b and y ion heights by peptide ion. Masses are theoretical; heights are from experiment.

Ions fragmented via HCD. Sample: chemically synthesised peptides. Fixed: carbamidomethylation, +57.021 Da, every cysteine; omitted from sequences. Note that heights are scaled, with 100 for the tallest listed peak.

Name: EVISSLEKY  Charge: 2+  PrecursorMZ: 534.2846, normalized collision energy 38
1) 182.081 = 12 = y(1)
2) 229.118 = 60 = b(2)
3) 310.176 = 100 = y(2)
4) 342.202 = 3 = b(3)
5) 439.219 = 26 = y(3)
6) 552.303 = 17 = y(4)
7) 639.335 = 30 = y(5)
8) 726.367 = 74 = y(6)
9) 839.451 = 33 = y(7)

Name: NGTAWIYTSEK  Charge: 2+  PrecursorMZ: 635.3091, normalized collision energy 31
1) 147.113 = 12 = y(1)
2) 172.072 = 29 = b(2)
3) 273.119 = 28 = b(3)
4) 276.155 = 8 = y(2)
5) 314.153 = 1 = y(5)++
6) 344.156 = 6 = b(4)
7) 363.187 = 31 = y(3)
8) 370.695 = 1 = y(6)++
9) 463.735 = 4 = y(7)++
10) 464.235 = 50 = y(4)
11) 530.236 = 3 = b(5)
12) 627.298 = 100 = y(5)
13) 643.320 = 2 = b(6)
14) 740.383 = 81 = y(6)
15) 806.383 = 1 = b(7)
16) 907.431 = 1 = b(8)
17) 926.462 = 81 = y(7)
18) 997.499 = 61 = y(8)
19) 1098.547 = 12 = y(9)
20) 1155.568 = 5 = y(10)

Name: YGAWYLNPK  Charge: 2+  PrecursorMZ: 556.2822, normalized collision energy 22
1) 147.113 = 2 = y(1)
2) 221.092 = 73 = b(2)
3) 244.166 = 27 = y(2)
4) 292.129 = 57 = b(3)
5) 358.208 = 28 = y(3)
6) 410.721 = 9 = y(6)++
7) 446.240 = 20 = y(7)++
8) 471.293 = 37 = y(4)
9) 474.751 = 2 = y(8)++
10) 478.208 = 27 = b(4)
11) 634.356 = 100 = y(5)
12) 641.272 = 13 = b(5)
13) 754.356 = 10 = b(6)
14) 820.435 = 98 = y(6)
15) 868.399 = 8 = b(7)
16) 891.472 = 49 = y(7)
17) 948.494 = 58 = y(8)

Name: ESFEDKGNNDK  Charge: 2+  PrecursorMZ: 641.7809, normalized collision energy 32
1) 147.113 = 100 = y(1)
2) 217.082 = 39 = b(2)
3) 376.183 = 14 = y(3)
4) 490.226 = 15 = y(4)
5) 533.744 = 51 = y(9)++
6) 547.247 = 71 = y(5)
7) 577.260 = 37 = y(10)++
8) 675.342 = 37 = y(6)
9) 790.369 = 59 = y(7)
10) 793.336 = 39 = b(7)
11) 919.412 = 40 = y(8)
12) 1066.480 = 35 = y(9)

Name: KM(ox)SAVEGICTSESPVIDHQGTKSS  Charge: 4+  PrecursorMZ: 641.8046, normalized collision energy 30
1) 106.050 = 23 = y(1)
2) 161.092 = 7 = y(3)++
3) 193.082 = 35 = y(2)
4) 321.177 = 8 = y(3)
5) 360.173 = 7 = b(7)++
6) 434.207 = 14 = b(4)
7) 479.246 = 18 = y(5)
8) 533.275 = 30 = b(5)
9) 536.275 = 7 = y(10)++
10) 578.265 = 8 = y(16)+++
11) 584.801 = 46 = y(11)++
12) 607.305 = 11 = y(6)
13) 628.318 = 39 = y(12)++
14) 662.318 = 15 = b(6)
15) 692.839 = 12 = y(13)++
16) 719.339 = 100 = b(7)
17) 736.355 = 25 = y(14)++
18) 744.363 = 21 = y(7)
19) 786.879 = 17 = y(15)++
20) 791.379 = 9 = b(22)+++
21) 832.423 = 42 = b(8)
22) 859.390 = 18 = y(8)
23) 866.894 = 21 = y(16)++
24) 972.474 = 20 = y(9)
25) 1168.596 = 22 = y(11)
26) 1255.628 = 7 = y(12)

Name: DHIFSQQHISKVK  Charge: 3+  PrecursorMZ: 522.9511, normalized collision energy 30
1) 147.113 = 19 = y(1)
2) 246.181 = 8 = y(2)
3) 253.093 = 100 = b(2)
4) 356.229 = 6 = y(6)++
5) 364.672 = 2 = b(6)++
6) 366.177 = 32 = b(3)
7) 374.276 = 2 = y(3)
8) 420.259 = 1 = y(7)++
9) 428.701 = 1 = b(7)++
10) 461.308 = 15 = y(4)
11) 484.288 = 2 = y(8)++
12) 497.230 = 12 = b(8)++
13) 513.246 = 5 = b(4)
14) 527.804 = 16 = y(9)++
15) 553.773 = 3 = b(9)++
16) 574.392 = 14 = y(5)
17) 597.289 = 2 = b(10)++
18) 600.278 = 3 = b(5)
19) 601.338 = 54 = y(10)++
20) 657.880 = 52 = y(11)++
21) 661.336 = 7 = b(11)++
22) 710.870 = 8 = b(12)++
23) 728.336 = 2 = b(6)
24) 839.510 = 2 = y(7)
25) 856.395 = 5 = b(7)
26) 1054.600 = 3 = y(9)
27) 1106.538 = 1 = b(9)

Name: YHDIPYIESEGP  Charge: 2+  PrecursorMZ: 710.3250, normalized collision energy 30
1) 116.071 = 61 = y(1)
2) 173.092 = 100 = y(2)
3) 301.130 = 12 = b(2)
4) 302.135 = 5 = y(3)
5) 389.167 = 7 = y(4)
6) 395.182 = 1 = b(6)++
7) 416.156 = 32 = b(3)
8) 451.724 = 5 = b(7)++
9) 516.245 = 4 = b(8)++
10) 518.209 = 3 = y(5)
11) 529.241 = 41 = b(4)
12) 559.761 = 1 = b(9)++
13) 626.293 = 5 = b(5)
14) 789.357 = 28 = b(6)
15) 891.409 = 6 = y(8)
16) 902.441 = 25 = b(7)
17) 1031.483 = 17 = b(8)
18) 1118.515 = 8 = b(9)
19) 1119.520 = 3 = y(10)
20) 1247.558 = 15 = b(10)
21) 1304.579 = 14 = b(11)

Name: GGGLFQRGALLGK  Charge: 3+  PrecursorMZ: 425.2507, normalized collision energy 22
1) 115.050 = 8 = b(2)
2) 147.113 = 1 = y(1)
3) 172.072 = 3 = b(3)
4) 204.134 = 3 = y(2)
5) 215.655 = 1 = y(4)++
6) 285.156 = 5 = b(4)
7) 317.218 = 2 = y(3)
8) 357.735 = 5 = y(7)++
9) 358.696 = 1 = b(7)++
10) 421.764 = 17 = y(8)++
11) 430.302 = 2 = y(4)
12) 432.224 = 1 = b(5)
13) 479.267 = 1 = b(10)++
14) 495.298 = 100 = y(9)++
15) 501.340 = 1 = y(5)
16) 551.840 = 14 = y(10)++
17) 558.361 = 2 = y(6)
18) 560.283 = 1 = b(6)
19) 580.351 = 50 = y(11)++
20) 608.862 = 3 = y(12)++

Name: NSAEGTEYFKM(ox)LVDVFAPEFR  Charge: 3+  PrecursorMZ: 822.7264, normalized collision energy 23
1) 175.119 = 1 = y(1)
2) 202.082 = 21 = b(2)
3) 273.119 = 10 = b(3)
4) 274.645 = 3 = y(4)++
5) 322.187 = 6 = y(2)
6) 402.162 = 15 = b(4)
7) 433.232 = 3 = y(7)++
8) 459.183 = 3 = b(5)
9) 540.280 = 1 = y(9)++
10) 548.283 = 65 = y(4)
11) 560.231 = 3 = b(6)
12) 619.320 = 50 = y(5)
13) 637.772 = 20 = b(11)++
14) 670.339 = 1 = y(11)++
15) 689.274 = 4 = b(7)
16) 694.314 = 31 = b(12)++
17) 734.387 = 7 = y(12)++
18) 743.848 = 30 = b(13)++
19) 766.388 = 100 = y(6)
20) 801.361 = 76 = b(14)++
21) 807.921 = 5 = y(13)++
22) 850.895 = 34 = b(15)++
23) 865.457 = 20 = y(7)
24) 889.453 = 6 = y(14)++
25) 924.430 = 15 = b(16)++
26) 953.974 = 6 = y(15)++
27) 959.948 = 11 = b(17)++
28) 980.484 = 85 = y(8)
29) 999.405 = 4 = b(9)
30) 1004.498 = 5 = y(16)++
31) 1033.009 = 23 = y(17)++
32) 1079.552 = 15 = y(9)
33) 1097.530 = 17 = y(18)++
34) 1133.048 = 14 = y(19)++
35) 1274.536 = 3 = b(11)
36) 1387.620 = 3 = b(12)
37) 1601.715 = 1 = b(14)

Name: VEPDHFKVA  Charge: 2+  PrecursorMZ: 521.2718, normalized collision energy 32
1) 189.123 = 16 = y(2)
2) 229.118 = 57 = b(2)
3) 301.176 = 10 = y(5)++
4) 317.218 = 7 = y(3)
5) 358.690 = 3 = y(6)++
6) 407.216 = 100 = y(7)++
7) 464.287 = 8 = y(4)
8) 471.738 = 4 = y(8)++
9) 476.748 = 3 = b(8)++
10) 578.257 = 2 = b(5)
11) 601.346 = 22 = y(5)
12) 716.373 = 6 = y(6)
13) 813.425 = 76 = y(7)
14) 853.420 = 6 = b(7)
15) 942.468 = 4 = y(8)

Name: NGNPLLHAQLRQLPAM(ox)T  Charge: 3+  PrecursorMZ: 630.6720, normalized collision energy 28
1) 120.066 = 33 = y(1)
2) 172.072 = 41 = b(2)
3) 267.101 = 29 = y(2)
4) 286.115 = 43 = b(3)
5) 338.138 = 3 = y(3)
6) 383.167 = 2 = b(4)
7) 435.191 = 44 = y(4)
8) 496.251 = 3 = b(5)
9) 607.841 = 2 = b(11)++
10) 609.336 = 24 = b(6)
11) 641.340 = 10 = y(11)++
12) 671.871 = 20 = b(12)++
13) 697.882 = 8 = y(12)++
14) 728.413 = 75 = b(13)++
15) 746.394 = 5 = b(7)
16) 754.424 = 2 = y(13)++
17) 776.939 = 10 = b(14)++
18) 802.951 = 78 = y(14)++
19) 812.458 = 100 = b(15)++
20) 817.432 = 3 = b(8)
21) 832.435 = 4 = y(7)
22) 859.972 = 12 = y(15)++
23) 885.975 = 27 = b(16)++
24) 888.483 = 10 = y(16)++
25) 945.519 = 5 = y(8)
26) 1144.614 = 5 = y(10)
27) 1281.673 = 4 = y(11)